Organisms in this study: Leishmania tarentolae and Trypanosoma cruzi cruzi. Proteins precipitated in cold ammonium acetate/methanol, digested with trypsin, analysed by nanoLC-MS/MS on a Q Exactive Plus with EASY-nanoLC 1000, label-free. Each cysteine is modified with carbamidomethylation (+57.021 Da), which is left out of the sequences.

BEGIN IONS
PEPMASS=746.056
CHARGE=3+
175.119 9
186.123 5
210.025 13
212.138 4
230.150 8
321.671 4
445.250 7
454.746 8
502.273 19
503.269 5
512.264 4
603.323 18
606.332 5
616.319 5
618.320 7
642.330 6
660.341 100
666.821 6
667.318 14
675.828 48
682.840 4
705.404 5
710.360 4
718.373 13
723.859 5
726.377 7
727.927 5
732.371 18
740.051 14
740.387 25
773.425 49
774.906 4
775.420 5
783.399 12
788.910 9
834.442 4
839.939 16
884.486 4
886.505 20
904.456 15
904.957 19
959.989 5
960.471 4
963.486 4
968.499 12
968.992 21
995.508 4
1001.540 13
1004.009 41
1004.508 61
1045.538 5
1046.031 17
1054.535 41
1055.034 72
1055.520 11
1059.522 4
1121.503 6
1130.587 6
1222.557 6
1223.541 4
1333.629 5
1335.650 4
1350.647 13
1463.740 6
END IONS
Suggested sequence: KTAQELNVS[+79.9663]LEGIIGTGGGVGR, 0.99
Elemental formula: C91H159N28O35P
Intensity explained: 86%
Bond coverage: 15 of 21
Observed mass: 2235.146 Da
Order not fixed by the main ion series: S9-G12, G18-G21
Peak assignments: y(1) 175.119, y(5) 445.250, y(6) 502.273, y(7) 603.323, y(8) 660.341, y(9) 773.425, y(10) 886.505, y(15)++ 726.377, y(16)++ 783.399, y(17)++ 839.939, y(18)++ 904.456, y(19)++ 968.499, y(20)++ 1004.009, y(21)++ 1054.535, b(2) 230.150, b(8) 884.486, b(12) 1350.647, b(12)++ 675.828, b(13) 1463.740, b(13)++ 732.371, b(14)++ 788.910, y(8)-H2O 642.330, y(8)-H2O++ 321.671, y(14)-NH3 1335.650, y(16)-NH3++ 774.906, y(19)-NH3++ 959.989, y(20)-NH3++ 995.508, y(21)-H2O++ 1045.538, y(21)-NH3++ 1046.031, b(2)-H2O 212.138, b(12)-NH3 1333.629, b(12)-H2O++ 666.821, b(12)-NH3++ 667.318, b(13)-NH3++ 723.859, precursor-H2O+++ 740.051, precursor-NH3+++ 740.387, y(6) M+1 503.269, y(16)-NH3++ M+1 775.420, y(18)++ M+1 904.957, y(19)++ M+1 968.992, y(20)++ M+1 1004.508, y(21)++ M+1 1055.034, y(21)++ M+2 1055.520